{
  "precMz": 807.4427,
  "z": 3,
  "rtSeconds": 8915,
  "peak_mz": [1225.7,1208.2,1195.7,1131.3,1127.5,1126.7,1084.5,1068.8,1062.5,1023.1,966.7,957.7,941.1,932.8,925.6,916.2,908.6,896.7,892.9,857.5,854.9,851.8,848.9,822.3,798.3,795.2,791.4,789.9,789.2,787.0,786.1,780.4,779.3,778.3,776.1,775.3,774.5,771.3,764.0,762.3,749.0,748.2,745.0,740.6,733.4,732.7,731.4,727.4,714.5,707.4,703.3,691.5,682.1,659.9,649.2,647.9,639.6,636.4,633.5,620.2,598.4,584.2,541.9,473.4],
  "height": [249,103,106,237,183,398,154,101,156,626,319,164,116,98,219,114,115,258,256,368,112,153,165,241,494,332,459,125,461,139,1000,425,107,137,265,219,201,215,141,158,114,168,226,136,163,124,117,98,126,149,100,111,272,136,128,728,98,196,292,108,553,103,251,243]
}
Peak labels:
- y3, 636.4
- y4, 707.4
- y5, 778.3
- y6, 925.6
- y8, 1126.7
- y9, 1225.7
- y12++, 791.4
- b5, 703.3
- b8++, 541.9
- b9, 1195.7
- b9++, 598.4
- b10++, 647.9
- b11++, 691.5
- b13++, 822.3
- b14++, 857.5
- b15++, 892.9
- b17++, 1023.1
- y6-NH3, 908.6
- b16-H2O++ or y15-H2O++, 957.7
- y15++ or b16++, 966.7
- y8 13C, 1127.5
Match: (tmt)-GAMLTHQNIVSNM(ox)AAFLK(tmt) (prob. 99%)
Modified residues: a TMT 6/10/11-plex tag on the N-terminus, oxidation on M13 and a TMT 6/10/11-plex tag on K18; Elemental formula: C101[13C]8H180N26[15N]2O29S2; Error: -2.4 ppm; Explained intensity: 41%; Protein match: Long-chain-fatty-acid--CoA ligase 5 (Acsl5, O88813); Species: Rattus norvegicus; Residues whose order the peaks leave open: G1-T5, Q7-N8, F16-L17

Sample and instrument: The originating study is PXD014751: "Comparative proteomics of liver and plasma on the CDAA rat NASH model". Source organism: Rattus norvegicus. Recorded for this sample: strain: Han Wistar (RjHan:WI); time: 12 weeks on diet; diet: CDAA and CSAA animals mixed in one TMT plex. enzyme=trypsin. Fragment spectra were generated by CID and measured on Orbitrap Fusion Lumos. Fragment masses are of low resolution, good to about 0.5 m/z.